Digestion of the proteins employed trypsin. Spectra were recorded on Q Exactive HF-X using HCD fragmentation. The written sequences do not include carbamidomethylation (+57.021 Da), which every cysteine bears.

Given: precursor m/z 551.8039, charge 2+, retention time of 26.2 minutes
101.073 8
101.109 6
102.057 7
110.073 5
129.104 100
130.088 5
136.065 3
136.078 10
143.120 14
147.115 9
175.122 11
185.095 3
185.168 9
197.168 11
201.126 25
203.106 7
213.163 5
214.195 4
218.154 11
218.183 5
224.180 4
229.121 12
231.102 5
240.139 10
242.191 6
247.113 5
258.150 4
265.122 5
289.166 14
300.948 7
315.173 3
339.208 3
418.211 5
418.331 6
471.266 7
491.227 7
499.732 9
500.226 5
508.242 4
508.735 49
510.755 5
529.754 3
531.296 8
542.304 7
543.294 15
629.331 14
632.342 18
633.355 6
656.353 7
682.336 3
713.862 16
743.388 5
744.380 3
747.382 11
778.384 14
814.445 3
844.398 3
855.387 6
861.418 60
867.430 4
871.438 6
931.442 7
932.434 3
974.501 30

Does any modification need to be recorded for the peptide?
None.

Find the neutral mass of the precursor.
From (m/z − 1.00728) × 2 we get 1101.593 Da.

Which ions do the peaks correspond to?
[(175.122, "y1"), (289.166, "y2"), (418.211, "y3"), (531.296, "y4"), (632.342, "y5"), (747.382, "y6"), (861.418, "y7"), (974.501, "y8"), (242.191, "b2"), (471.266, "b4"), (814.445, "b7"), (844.398, "y7-NH3"), (224.180, "b2-H2O"), (339.208, "b3-NH3"), (101.109, "a1"), (214.195, "a2"), (543.294, "precursor-NH3++"), (102.057, "imm E")]

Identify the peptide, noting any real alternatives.
KINDTIENR (0.99)